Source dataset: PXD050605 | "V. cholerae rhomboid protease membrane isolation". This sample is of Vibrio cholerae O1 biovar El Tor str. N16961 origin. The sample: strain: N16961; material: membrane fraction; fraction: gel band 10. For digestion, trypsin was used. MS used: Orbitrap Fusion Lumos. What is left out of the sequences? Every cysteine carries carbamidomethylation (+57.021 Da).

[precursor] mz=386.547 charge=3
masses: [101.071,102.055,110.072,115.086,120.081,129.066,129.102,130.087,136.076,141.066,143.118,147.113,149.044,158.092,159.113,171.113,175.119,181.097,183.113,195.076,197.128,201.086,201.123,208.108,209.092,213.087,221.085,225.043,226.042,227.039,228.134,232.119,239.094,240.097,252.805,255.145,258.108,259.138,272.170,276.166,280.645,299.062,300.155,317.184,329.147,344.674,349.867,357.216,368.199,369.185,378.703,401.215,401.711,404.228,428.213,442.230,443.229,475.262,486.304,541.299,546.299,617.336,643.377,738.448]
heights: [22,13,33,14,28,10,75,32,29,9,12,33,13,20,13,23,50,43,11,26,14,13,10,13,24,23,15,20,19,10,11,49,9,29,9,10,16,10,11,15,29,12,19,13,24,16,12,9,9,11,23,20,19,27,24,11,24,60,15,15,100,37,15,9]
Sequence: VAEQLAAAQTR
Est. probability: 0.99
PTMs: none; Calculated monoisotopic mass: 1156.6200 Da; Share of listed intensity explained: 35%; Protein: Large ribosomal subunit protein bL9 (rplI, Q9KUY9); Position in protein: 58-68
Explained peaks: imm. Q at 101.071; imm. E at 102.055; a2 at 143.118; y1-NH3 at 158.092; b2 at 171.113; y1 at 175.119; y2-NH3 at 259.138; y2 at 276.166; b3 at 300.155; int AEQ at 329.147; y3 at 404.228; b4 at 428.213; int AEQL at 442.230; y4 at 475.262; b5 at 541.299; y5 at 546.299; y6 at 617.336